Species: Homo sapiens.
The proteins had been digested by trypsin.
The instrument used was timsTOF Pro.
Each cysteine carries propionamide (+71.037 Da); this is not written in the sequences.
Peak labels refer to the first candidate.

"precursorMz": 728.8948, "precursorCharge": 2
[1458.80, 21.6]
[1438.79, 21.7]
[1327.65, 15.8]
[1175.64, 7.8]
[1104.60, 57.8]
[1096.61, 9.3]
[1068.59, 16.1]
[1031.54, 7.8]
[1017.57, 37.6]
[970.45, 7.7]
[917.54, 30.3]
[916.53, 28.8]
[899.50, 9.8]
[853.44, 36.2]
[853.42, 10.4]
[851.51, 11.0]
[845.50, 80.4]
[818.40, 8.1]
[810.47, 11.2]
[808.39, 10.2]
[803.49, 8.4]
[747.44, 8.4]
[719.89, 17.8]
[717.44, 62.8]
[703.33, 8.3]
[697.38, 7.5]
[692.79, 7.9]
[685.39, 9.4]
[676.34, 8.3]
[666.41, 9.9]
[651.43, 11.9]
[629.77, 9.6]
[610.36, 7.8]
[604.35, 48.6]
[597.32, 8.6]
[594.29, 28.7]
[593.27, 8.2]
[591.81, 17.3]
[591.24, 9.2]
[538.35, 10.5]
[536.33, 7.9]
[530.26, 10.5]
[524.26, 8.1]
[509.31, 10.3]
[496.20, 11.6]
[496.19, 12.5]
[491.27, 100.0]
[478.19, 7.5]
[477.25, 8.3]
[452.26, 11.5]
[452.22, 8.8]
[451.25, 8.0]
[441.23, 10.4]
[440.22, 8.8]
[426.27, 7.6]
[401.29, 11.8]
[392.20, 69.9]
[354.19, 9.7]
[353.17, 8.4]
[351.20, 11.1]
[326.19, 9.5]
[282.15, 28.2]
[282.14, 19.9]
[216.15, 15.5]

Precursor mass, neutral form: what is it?
1455.775 Da. Working: subtract the proton mass 1.00728 from the m/z, then multiply by 2.

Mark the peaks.
282.14  b3
392.20  y3
426.27  internal-AQLL
440.22  b5
491.27  y4
594.29  b7-18
604.35  y5
717.44  y6
719.89  p-18(2+)
845.50  y7
853.44  b9
899.50  y8-17
916.53  y8
917.54  y8 isotope
1017.57  y9
1104.60  y10
1175.64  y11

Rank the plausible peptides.
(pyro)-QVAASTAQLLVACK
Reliability: 99%
Other contenders: none

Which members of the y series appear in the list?
y3, y4, y5, y6, y7, y8, y9, y10 and y11.

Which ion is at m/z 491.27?
The ion at m/z 491.27 is y4, corresponding to the last 4 residues (VACK), charge 1+.